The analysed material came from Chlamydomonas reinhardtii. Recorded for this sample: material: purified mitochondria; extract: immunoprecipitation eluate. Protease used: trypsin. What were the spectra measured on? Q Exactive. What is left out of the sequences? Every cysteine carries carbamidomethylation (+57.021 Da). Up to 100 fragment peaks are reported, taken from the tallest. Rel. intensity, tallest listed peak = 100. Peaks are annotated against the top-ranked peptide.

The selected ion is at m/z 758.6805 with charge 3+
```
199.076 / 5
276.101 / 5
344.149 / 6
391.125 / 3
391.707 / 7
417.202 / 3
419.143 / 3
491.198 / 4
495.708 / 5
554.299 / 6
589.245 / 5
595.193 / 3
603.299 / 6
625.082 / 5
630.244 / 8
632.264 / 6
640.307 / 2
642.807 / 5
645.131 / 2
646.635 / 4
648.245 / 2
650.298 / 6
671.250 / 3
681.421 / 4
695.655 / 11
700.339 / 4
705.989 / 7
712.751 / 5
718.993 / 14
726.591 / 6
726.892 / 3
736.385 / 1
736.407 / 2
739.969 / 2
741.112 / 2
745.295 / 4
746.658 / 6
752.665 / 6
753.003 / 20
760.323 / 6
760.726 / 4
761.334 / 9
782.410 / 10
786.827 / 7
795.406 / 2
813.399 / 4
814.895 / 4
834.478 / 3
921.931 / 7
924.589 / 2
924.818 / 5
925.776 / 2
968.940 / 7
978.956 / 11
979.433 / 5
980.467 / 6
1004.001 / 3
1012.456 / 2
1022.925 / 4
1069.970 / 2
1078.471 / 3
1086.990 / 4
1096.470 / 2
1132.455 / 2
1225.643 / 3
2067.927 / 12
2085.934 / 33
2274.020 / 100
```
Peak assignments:
642.807 y10^2
921.931 y15^2
979.433 y16^2 +N[Deamidated]
2085.934 y17 +Q
1086.990 y18^2 +S
648.245 b6
761.334 b7 +L
2067.927 y17-H2O
1078.471 y18-NH3^2
630.244 b6-H2O
752.665 prec-H2O^3
753.003 prec-NH3^3
2274.020 prec
344.149 internal VED
Putative peptide: TSQN[Deamidated]SELNN[Deamidated]M[Oxidation]QDLVEDYKK, less likely, 30%; alternatively TSQ[Deamidated]NSELNN[Deamidated]M[Oxidation]QDLVEDYKK, less likely, 20%; alternatively anything else, about even, 50%